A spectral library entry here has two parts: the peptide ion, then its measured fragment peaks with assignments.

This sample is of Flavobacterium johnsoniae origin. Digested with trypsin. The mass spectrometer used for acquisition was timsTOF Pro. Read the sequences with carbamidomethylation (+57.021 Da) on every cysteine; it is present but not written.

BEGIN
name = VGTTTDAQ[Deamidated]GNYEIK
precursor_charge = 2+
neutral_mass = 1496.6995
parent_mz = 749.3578
          m/z intensité [%]   attribution
=========================================
      216.133             3
      258.141             4            b3
      288.115             3
      323.171             2
      361.200             2
      425.199             2
      442.237             3        b5-H2O
      539.241             3
      575.265             4            b6
      594.211             2
      612.294             4
      628.290             9        b7-H2O
      631.311             2
      640.295             2
      644.288             2
      670.822             3
      671.309             4         y12^2
      681.818             2
      690.821             3     y13-H2O^2
      718.347             3
      723.364            15            y6
      725.377             4
      732.852             3
      740.353            21  parent-H2O^2
      757.333             2        b8-H2O
      775.349             5            b8
      852.413            13            y7
      923.449            16            y8
     1038.471            24            y9
     1076.555             3
     1139.519            32           y10
     1238.507             3           b12
     1239.571             7
     1240.585             8           y11
     1304.593             9
     1398.632            10
     1398.638             8           y13
     1461.682            13
     1479.701            41
     1497.706           100        parent
END
Conf.: 99%